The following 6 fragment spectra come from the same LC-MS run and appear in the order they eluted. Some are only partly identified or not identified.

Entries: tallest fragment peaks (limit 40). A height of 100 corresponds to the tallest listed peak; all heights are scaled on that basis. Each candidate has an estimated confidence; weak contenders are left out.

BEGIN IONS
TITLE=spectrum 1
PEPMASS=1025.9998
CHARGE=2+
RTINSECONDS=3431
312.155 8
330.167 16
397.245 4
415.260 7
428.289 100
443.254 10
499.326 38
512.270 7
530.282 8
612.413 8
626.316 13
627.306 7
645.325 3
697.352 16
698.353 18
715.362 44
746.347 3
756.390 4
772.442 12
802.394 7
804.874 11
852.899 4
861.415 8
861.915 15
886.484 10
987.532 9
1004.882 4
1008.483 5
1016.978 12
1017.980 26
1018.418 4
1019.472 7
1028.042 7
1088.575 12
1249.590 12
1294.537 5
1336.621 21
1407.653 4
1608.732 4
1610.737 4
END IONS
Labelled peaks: -
ID: not identified
Observed mass: 2049.985 Da

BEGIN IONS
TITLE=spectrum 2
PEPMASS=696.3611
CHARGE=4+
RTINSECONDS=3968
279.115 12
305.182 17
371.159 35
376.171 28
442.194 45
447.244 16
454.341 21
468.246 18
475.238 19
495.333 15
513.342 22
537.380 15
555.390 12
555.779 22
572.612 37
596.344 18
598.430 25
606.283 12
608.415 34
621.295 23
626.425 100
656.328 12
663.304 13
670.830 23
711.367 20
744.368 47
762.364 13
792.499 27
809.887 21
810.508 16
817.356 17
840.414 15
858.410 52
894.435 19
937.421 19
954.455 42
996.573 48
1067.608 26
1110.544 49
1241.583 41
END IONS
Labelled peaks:
internal-MF: 279.115
y3: 305.182
internal-PSAD: 371.159
internal-PMF: 376.171
internal-PSADA: 442.194
b4: 454.341
y4: 468.246
internal-PMFV: 475.238
b5-18: 537.380
b5: 555.390
y10^2+: 555.779
y15^3+: 572.612
y5: 596.344
a6: 598.430
internal-PMFVM: 606.283
b6-18: 608.415
y11^2+: 621.295
b6: 626.425
internal-PMFVMG: 663.304
y12^2+: 670.830
y6: 711.367
y13^2+: 744.368
b8-18: 792.499
y14^2+: 809.887
b8: 810.508
y7: 840.414
y15^2+: 858.410
y8-17: 937.421
y8: 954.455
b10: 996.573
b11: 1067.608
y10: 1110.544
y11: 1241.583
ID: K(+14.02)VVITAPSADAPMFVMGVNEDKYTGK
Match probability: 0.85
Mods: methylation on K1
Theoretical neutral mass: 2781.4081 Da
Observed mass: 2781.415 Da

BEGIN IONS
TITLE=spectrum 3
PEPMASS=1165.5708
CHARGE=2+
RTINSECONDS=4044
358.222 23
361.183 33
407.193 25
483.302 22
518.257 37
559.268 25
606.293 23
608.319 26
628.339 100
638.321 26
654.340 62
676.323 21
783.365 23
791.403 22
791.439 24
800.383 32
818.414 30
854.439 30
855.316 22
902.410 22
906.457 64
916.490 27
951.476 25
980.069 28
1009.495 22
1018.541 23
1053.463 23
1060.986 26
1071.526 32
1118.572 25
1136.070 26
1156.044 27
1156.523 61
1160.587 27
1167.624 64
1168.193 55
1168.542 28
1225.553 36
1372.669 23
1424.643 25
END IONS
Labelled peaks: -
ID: no confident match
Observed mass: 2329.127 Da

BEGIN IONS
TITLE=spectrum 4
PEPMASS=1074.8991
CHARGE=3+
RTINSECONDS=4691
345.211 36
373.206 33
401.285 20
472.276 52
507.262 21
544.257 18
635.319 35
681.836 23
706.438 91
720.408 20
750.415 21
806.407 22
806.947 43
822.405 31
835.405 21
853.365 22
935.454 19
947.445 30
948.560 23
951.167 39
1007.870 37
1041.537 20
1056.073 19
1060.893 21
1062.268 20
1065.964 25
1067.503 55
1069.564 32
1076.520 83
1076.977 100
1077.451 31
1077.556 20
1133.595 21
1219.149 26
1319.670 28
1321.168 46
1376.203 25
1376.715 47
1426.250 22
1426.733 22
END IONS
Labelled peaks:
y6-17^2+: 345.211
b4: 373.206
y3: 401.285
b5: 472.276
y6: 706.438
y14^2+: 806.947
b21-18^2+: 1076.520
y24^2+: 1319.670
b26^2+: 1376.203
b26^2+ M+1: 1376.715
ID: TTGIVLDSGDGVTH(+57.02)TVPIYEGYALPHAILR
Match probability: 0.25
Alternative assignments: TTGIVLD(+57.02)SGDGVTHTVPIYEGYALPHAILR (0.05); TTGIVLDSGD(+57.02)GVTHTVPIYEGYALPHAILR (0.05)
Observed mass: 3221.675 Da

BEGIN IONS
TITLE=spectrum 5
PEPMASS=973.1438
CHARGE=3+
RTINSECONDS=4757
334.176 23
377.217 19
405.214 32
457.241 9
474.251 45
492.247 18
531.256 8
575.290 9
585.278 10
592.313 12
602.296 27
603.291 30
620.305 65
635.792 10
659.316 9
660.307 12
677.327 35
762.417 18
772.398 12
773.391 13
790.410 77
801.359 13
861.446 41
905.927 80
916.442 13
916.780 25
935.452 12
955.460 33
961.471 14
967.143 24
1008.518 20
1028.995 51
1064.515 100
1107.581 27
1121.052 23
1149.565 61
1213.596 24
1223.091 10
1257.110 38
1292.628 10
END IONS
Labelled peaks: -
ID: no peptide assigned
Observed mass: 2916.410 Da

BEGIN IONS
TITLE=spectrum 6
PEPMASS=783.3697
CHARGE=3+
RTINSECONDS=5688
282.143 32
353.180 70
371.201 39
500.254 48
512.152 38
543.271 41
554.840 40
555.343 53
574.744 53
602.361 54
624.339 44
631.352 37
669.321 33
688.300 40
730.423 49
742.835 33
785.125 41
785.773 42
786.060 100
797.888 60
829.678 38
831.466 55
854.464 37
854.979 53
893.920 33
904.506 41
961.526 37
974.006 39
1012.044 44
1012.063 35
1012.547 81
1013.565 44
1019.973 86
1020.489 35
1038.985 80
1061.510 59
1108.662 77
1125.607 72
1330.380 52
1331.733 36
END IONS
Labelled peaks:
b3-18: 282.143
b4-18: 353.180
b5-18: 500.254
y5: 602.361
y6: 730.423
y14^2+: 742.835
y7: 831.466
ID: EVAAFAQFGSDLDAATQSLLNR with an aluminium ion in place of three protons (+23.958 Da); the site is not settled
Match probability: 0.40
Observed mass: 2347.087 Da

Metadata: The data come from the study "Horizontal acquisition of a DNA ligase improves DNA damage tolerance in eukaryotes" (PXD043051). Derived from Adineta vaga. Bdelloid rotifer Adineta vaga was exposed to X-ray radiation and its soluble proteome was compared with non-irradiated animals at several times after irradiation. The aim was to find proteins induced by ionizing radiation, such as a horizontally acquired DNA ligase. Sample details: material: whole animal soluble protein extract. The protease used was trypsin. Note that the instrument was timsTOF Pro.